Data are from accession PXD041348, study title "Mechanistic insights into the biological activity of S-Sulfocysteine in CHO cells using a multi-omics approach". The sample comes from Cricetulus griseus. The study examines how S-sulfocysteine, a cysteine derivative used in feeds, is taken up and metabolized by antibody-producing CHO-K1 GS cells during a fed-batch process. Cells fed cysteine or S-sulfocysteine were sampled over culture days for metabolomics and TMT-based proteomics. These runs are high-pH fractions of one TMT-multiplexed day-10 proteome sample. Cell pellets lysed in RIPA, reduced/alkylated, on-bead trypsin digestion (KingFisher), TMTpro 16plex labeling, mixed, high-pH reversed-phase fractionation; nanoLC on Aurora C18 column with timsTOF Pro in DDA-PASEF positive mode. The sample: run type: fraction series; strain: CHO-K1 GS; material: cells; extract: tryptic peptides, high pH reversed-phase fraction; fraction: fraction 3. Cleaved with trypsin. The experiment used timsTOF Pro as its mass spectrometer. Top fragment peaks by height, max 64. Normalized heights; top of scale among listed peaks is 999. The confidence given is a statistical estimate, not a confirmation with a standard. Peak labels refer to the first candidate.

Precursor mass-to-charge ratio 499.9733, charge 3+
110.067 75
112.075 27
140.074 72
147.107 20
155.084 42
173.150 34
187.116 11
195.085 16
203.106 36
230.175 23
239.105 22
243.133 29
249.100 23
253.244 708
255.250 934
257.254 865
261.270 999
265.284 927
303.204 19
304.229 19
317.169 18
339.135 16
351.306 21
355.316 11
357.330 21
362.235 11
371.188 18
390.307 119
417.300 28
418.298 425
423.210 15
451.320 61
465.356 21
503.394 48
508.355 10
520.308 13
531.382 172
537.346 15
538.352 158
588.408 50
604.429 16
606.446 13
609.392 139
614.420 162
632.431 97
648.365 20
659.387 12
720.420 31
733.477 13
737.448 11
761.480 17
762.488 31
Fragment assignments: 451.320: y1 +K(tmtpro); 538.352: y2 +S; 609.392: y3 +A; 737.448: y4 +Q; 418.298: b1 +(tmtpro)-L; 531.382: b2 +I; 632.431: b3 +T; 761.480: b4 +E; 720.420: y4-NH3; 614.420: b3-H2O; 390.307: a1; 733.477: a4
Proposed peptide: (tmtpro)-LITEQASK(tmtpro) - very high, 99%
Mods: a TMTpro tag on the N-terminus and a TMTpro tag on K8
Formula: C54[13C]14H118N12[15N]4O20
Calculated mass: 1496.9059 Da
Explained intensity: 21%
Cleavages seen: 7 of 7
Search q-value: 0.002
Observed mass: 1496.898 Da
Order not fixed by the main ion series: none